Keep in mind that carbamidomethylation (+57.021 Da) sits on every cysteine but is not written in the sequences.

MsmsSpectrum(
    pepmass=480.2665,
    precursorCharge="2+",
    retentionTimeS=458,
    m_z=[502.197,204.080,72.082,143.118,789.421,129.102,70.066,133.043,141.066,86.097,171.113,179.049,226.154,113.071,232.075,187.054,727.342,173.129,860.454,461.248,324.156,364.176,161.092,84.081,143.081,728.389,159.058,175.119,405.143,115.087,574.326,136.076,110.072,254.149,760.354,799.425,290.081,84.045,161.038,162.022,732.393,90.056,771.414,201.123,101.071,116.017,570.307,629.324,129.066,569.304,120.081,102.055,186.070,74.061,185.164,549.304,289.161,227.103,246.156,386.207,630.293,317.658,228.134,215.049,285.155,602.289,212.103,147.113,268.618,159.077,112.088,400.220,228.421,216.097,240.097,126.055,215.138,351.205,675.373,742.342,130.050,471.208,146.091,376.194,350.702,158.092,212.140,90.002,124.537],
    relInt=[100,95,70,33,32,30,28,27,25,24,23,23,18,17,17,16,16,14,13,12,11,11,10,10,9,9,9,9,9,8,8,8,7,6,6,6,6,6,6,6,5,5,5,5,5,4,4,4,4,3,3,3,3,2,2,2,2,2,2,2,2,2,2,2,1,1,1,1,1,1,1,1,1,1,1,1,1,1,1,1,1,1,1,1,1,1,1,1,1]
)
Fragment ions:
175.119  y1
246.156  y2
461.248  y4
574.326  y5
675.373  y6
732.393  y7
789.421  y8
860.454  y9
171.113  b2
228.134  b3
285.155  b4
386.207  b5
158.092  y1-NH3
771.414  y8-H2O
143.118  a2
216.097  internal GGT
400.220  internal ISQA
72.082  imm V
74.061  imm T
84.045  imm Q-NH3
86.097  imm L/I
101.071  imm Q
112.088  imm R-NH3
Best candidate: VAGGTISQAR (almost certain, 99%)
PTMs: none | Mass error: -1.2 ppm | Bonds covered: 8 of 9 | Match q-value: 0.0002 | Order not fixed by the main ion series: S7-Q8

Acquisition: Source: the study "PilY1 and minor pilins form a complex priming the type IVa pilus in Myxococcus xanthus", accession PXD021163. The analysed material came from Myxococcus xanthus DK 1622. The sample: strain: DK1622 derivative. The proteins were cleaved with trypsin. Mass spectrometer used: Q Exactive.